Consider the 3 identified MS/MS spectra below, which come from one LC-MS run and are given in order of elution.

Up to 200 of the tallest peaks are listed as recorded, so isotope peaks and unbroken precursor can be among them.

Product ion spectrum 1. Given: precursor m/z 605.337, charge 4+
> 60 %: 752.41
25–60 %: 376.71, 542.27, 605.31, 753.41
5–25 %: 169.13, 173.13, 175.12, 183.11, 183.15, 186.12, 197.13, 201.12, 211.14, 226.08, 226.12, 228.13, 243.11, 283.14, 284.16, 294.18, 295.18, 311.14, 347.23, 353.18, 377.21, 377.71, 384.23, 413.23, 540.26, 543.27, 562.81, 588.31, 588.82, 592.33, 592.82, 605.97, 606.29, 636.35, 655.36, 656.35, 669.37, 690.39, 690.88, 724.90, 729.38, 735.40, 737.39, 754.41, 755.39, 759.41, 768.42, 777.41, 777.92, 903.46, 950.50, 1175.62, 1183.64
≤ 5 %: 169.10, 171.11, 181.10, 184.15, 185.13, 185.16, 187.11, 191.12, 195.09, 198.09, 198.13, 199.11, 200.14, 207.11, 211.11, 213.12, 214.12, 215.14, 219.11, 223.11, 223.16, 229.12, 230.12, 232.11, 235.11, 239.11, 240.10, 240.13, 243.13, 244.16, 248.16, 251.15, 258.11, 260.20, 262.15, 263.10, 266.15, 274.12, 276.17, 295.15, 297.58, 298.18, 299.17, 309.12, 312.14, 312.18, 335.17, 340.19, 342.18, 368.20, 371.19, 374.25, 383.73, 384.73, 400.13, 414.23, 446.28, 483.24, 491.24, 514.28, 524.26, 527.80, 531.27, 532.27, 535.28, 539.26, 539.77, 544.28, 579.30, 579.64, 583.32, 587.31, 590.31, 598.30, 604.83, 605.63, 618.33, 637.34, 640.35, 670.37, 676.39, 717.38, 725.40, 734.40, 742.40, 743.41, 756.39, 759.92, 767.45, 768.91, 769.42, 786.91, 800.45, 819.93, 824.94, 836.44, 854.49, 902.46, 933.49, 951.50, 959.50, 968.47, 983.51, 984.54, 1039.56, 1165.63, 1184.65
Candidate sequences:
#1 GVAGLRDGKEVTPVSSIPIETHR	0.99
Elemental formula: C104H176N32O34
Peaks accounted for: 752.41: y6, 753.41: y6 isotope, 542.27: y4, 376.71: y6++, 175.12: y1, 183.15: int(IP-CO), 655.36: y5, 413.23: y3, 169.13: int(PV-CO), 377.21: y6++ isotope, 543.27: y4 isotope, 197.13: int(PV), 592.33: b12++, 754.41: y6 2nd isotope, 656.35: y5 isotope, 211.14: int(IP), 201.12: int(VT), 768.42: b16-H2O++, 777.41: b16++, 777.92: b16++ isotope, 284.16: int(PVS), 183.11: int(VT-H2O), 669.37: b7, 724.90: b15-H2O++, 690.39: b14++, 377.71: y6++ 2nd isotope, 1183.64: b12, 173.13: int(VT-CO), 228.13: b3, 186.12: int(GK), 769.42: b16-NH3++ isotope, 768.91: b16-NH3++, 215.14: int(IE-CO), 1165.63: b12-H2O, 583.32: b12-H2O++, 734.40: y6-H2O, 243.13: int(IE), 229.12: int(EV), 414.23: y3 isotope, 1184.65: b12 isotope, 266.15: int(PVS-H2O), 524.26: y4-H2O, 725.40: b15-H2O++ isotope, 298.18: int(VTP), 854.49: b9, 368.20: y6-NH3++, 169.10: int(VS-H2O), 200.14: a3, 1039.56: y9, 171.11: int(VA), 239.11: int(TH), 824.94: b17-H2O++, 637.34: y5-H2O, 199.11: int(TP), 371.19: int(PVSS), 618.33: y11++, 295.15: y2-NH3, 544.28: y4 2nd isotope, 187.11: int(VS), 211.11: int(EV-H2O), 312.18: y2, 184.15: int(IP-CO) isotope, 207.11: y3++, 198.13: int(PV) isotope, 181.10: int(TP-H2O)

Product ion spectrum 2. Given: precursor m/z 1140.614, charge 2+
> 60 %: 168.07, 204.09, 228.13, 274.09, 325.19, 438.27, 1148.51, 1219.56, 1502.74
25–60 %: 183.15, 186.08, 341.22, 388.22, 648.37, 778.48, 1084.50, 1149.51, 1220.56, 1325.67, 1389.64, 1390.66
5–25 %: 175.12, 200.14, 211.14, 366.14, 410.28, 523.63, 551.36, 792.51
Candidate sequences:
#1 LNLPINIIGLAPLC[+57.0215]ENM[+15.9949]PSGK	0.90
Elemental formula: C100H170N26O30S2; From protein: Cytosol aminopeptidase (Lap3, Q9CPY7); Location: 322-342; Protein's organism: Mus musculus
Peaks accounted for: 325.19: int(NLP), 1148.51: y10, 438.27: b4, 228.13: b2, 1219.56: y11, 1502.74: y14, 388.22: y4, 778.48: b7, 1149.51: y10 isotope, 648.37: b6-NH3, 183.15: int(LP-CO), 341.22: b3, 1220.56: y11 isotope, 551.36: b5, 410.28: a4, 211.14: int(LP), 200.14: a2

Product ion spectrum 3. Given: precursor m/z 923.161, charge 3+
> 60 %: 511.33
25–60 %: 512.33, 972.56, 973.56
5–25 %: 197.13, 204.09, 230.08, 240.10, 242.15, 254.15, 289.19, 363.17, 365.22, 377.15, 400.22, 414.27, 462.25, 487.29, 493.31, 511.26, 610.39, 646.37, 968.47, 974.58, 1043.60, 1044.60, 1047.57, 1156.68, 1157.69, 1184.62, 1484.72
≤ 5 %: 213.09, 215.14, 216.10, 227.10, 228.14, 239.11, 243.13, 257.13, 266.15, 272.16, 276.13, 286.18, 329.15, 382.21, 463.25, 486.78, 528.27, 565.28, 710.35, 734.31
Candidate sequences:
#1 GTLQQFVDNFFQSVLAPGHAVPPAVK	0.90
Elemental formula: C129H195N33O35
Peaks accounted for: 511.33: y5, 972.56: y10, 512.33: y5 isotope, 973.56: y10 isotope, 254.15: b3-H2O, 1043.60: y11, 1156.68: y12, 1044.60: y11 isotope, 242.15: int(LQ), 462.25: int(PGHAV), 1157.69: y12 isotope, 377.15: int(DNF), 610.39: y6, 363.17: int(APGH), 365.22: int(AVPP), 400.22: b4, 1184.62: y22++, 511.26: b5-NH3, 230.08: int(DN), 197.13: int(VP), 414.27: y4, 463.25: int(PGHAV) isotope, 276.13: int(QF), 486.78: y10++, 215.14: int(TL), 257.13: int(QQ), 528.27: b5, 382.21: b4-H2O, 272.16: b3, 329.15: int(VDN), 266.15: int(PPA), 216.10: int(QS)

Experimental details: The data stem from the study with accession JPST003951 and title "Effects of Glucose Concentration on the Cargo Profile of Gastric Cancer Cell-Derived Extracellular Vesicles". The sample was taken from Mus musculus. Conditions of this sample: strain: GAN-KP gastric cancer cells; material: extracellular vesicles from conditioned medium. The proteins were cleaved with trypsin. Tandem mass spectra were obtained on Q Exactive.